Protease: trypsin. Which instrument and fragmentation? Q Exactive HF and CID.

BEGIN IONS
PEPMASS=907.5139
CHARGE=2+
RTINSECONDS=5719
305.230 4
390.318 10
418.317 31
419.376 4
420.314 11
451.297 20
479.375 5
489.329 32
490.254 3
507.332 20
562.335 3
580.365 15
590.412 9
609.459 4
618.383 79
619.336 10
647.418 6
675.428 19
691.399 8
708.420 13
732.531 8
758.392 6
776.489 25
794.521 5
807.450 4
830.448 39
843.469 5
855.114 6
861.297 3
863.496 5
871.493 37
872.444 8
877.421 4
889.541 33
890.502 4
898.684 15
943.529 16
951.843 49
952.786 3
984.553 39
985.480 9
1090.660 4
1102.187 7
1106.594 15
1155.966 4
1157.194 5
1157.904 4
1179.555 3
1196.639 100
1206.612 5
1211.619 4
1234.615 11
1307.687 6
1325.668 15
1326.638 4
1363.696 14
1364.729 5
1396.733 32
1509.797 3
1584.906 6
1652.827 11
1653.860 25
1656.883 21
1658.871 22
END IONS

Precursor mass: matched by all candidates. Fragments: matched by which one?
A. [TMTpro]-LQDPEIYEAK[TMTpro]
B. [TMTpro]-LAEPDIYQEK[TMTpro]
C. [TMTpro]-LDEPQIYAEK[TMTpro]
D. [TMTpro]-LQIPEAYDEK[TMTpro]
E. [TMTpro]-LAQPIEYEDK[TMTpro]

Which one? B, [TMTpro]-LAEPDIYQEK[TMTpro]. Tally of matched b and y ions: 2 for A, 14 for B, 4 for C, 4 for D and 4 for E.

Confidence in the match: 99%
Annotated peaks: y2 +EK[TMTpro] 580.37, y3 +Q 708.42, y4 +Y 871.49, y5 +I 984.55, y7 +PD 1196.64, y8 +E 1325.67, y9 +A 1396.73, b2 +[TMTpro]-LA 489.33, b3 +E 618.38, b5 +PD 830.45, b6 +I 943.53, b7 +Y 1106.59, b8 +Q 1234.62, b9 +E 1363.70, y2-18 562.34, y3-17 691.40, y8-18 1307.69, a1 390.32